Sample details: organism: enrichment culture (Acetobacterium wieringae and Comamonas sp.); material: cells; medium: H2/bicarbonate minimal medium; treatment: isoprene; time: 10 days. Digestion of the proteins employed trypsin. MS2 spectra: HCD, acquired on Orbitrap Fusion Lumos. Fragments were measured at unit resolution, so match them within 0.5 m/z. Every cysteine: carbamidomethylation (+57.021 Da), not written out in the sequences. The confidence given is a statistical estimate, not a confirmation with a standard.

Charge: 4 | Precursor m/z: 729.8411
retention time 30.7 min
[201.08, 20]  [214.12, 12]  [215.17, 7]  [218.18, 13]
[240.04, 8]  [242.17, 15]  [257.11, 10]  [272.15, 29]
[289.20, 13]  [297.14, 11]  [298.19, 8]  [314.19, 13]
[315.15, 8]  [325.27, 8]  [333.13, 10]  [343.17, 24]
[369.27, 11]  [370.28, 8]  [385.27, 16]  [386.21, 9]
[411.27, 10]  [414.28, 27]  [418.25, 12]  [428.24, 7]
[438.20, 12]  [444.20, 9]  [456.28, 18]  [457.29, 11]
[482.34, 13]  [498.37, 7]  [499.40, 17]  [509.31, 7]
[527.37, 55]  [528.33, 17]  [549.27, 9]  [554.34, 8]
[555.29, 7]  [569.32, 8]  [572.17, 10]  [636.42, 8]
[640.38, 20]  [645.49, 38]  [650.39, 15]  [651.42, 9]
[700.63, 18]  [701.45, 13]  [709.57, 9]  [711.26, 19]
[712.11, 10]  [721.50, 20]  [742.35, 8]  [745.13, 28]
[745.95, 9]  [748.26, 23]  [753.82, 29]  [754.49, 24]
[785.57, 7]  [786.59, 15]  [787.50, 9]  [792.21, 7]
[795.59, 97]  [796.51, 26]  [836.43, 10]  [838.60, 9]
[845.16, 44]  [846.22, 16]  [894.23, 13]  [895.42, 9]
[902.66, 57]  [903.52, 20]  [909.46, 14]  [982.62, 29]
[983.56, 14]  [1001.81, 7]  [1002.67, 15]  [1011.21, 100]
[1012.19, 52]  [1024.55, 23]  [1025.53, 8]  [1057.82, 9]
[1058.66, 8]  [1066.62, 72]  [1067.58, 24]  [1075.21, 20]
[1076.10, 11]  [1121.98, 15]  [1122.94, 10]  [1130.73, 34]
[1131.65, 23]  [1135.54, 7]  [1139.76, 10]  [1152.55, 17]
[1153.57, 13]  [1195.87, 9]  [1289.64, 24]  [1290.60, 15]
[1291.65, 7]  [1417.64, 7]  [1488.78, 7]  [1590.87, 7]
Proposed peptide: AAAEALIQQGCDVTAQHQDSTATMEAAK (very strong, 99%)
Chemical formula: C118H194N36O46S2
Precursor error: -1.2 ppm
Intensity explained: 48%
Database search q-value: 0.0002
Ion assignments:
* 214.12 = b3
* 218.18 = y2
* 289.20 = y3
* 325.27 = b4-H2O
* 343.17 = b4
* 414.28 = b5
* 418.25 = y4
* 499.40 = a6
* 509.31 = b6-H2O
* 527.37 = b6
* 528.33 = b6+i
* 549.27 = y5
* 640.38 = b7
* 645.49 = y12²⁺
* 650.39 = y6
* 709.57 = y13²⁺
* 721.50 = y7
* 745.13 = y14²⁺
* 786.59 = y15-H2O²⁺
* 795.59 = y15²⁺
* 845.16 = y16²⁺
* 902.66 = y17²⁺
* 909.46 = y9
* 982.62 = y18²⁺
* 1011.21 = y19²⁺
* 1024.55 = y10
* 1025.53 = y10+i
* 1075.21 = y20²⁺
* 1135.54 = y11-NH3
* 1152.55 = y11
* 1153.57 = y11+i
* 1195.87 = y22²⁺
* 1289.64 = y12
* 1290.60 = y12+i
* 1417.64 = y13
* 1488.78 = y14